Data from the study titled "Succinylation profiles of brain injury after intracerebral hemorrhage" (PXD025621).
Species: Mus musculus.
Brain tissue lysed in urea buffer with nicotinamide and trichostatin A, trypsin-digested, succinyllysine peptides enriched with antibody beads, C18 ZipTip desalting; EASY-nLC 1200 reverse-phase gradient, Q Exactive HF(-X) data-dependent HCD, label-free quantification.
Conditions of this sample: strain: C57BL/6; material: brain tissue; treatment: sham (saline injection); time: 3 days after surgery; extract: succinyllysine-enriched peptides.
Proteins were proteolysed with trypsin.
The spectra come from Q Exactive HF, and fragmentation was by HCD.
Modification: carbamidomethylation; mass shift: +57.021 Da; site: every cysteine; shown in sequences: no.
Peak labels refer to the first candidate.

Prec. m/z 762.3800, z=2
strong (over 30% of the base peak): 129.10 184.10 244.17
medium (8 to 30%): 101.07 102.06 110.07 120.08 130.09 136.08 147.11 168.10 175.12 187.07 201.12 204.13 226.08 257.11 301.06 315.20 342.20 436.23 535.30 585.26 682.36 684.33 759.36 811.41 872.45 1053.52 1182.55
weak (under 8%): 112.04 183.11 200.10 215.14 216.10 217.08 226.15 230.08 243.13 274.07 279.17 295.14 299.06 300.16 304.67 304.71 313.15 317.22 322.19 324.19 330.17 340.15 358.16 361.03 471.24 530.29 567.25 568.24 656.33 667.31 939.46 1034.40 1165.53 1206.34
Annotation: y(1) +R = 175.12 | y(2) +F = 322.19 | y(3) +N = 436.23 | y(4) +V = 535.30 | y(5) +F = 682.36 | y(6) +E = 811.41 | y(7) +Q = 939.46 | y(8) +N = 1053.52 | y(9) +E = 1182.55 | b(2) +LK(succ) = 342.20 | b(3) +E = 471.24 | y(9)-NH3 = 1165.53 | b(2)-H2O = 324.19 | Q immonium = 101.07 | E immonium = 102.06 | F immonium = 120.08
Plausible peptides:
* LK(succ)ENQEFVNFR (99%)
Modifications: succinylation on K2 | Elemental formula: C68H102N18O22 | Calculated monoisotopic mass: 1522.7416 Da | Share of listed intensity explained: 25% | Bond coverage: 9 of 10 | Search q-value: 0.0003 | Taxon: Mus musculus